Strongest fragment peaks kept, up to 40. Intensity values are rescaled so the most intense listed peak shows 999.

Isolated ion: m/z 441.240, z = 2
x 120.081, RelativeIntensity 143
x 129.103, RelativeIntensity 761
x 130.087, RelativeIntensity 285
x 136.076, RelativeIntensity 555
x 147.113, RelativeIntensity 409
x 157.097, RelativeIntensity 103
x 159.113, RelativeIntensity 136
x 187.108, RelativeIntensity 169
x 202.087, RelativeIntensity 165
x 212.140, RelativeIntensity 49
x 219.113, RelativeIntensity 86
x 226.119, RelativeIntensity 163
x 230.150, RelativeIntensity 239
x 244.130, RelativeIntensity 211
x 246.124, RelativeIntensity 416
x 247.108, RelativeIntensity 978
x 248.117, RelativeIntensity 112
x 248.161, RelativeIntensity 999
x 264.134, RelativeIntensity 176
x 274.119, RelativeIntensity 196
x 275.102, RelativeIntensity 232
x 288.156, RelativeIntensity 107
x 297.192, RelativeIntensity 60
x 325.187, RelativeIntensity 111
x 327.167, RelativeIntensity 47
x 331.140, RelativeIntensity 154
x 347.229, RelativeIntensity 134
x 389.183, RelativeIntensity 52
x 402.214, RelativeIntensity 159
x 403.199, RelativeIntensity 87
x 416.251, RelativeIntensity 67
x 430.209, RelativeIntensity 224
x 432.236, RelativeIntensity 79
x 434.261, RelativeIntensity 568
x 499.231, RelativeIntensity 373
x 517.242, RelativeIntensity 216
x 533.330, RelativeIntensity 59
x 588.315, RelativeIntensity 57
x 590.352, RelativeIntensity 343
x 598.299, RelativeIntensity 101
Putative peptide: QYGVSVTK
Reliability: firm, 99%
Runners-up: none close
Mods: none; Calculated monoisotopic mass: 880.4654 Da; Matched intensity: 69%; Bond coverage: 6 of 7; Neutral mass: 880.465 Da; Order not fixed by the main ion series: Q1-Y2
Peak annotations: y2 248.161, y1-H2O 129.103, y4 434.261, imm(Y) 136.076, y1 147.113, y6 590.352, y1-NH3 130.087, y2-H2O 230.150, b2-NH3 275.102, b4-H2O 430.209, b5-H2O 517.242, int. GVS 244.130, b2-H2O 274.119, a2 264.134, int. VS 187.108, int. GVS-H2O 226.119, b3-H2O 331.140, int. VS-CO 159.113, y3 347.229, int. SVT 288.156, int. GV 157.097, prec-H2O^2+ 432.236, y4-H2O 416.251, y5 533.330

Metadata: Conditions of this sample: run type: standard. How were the ions fragmented? By HCD. The peptides are synthetic standards.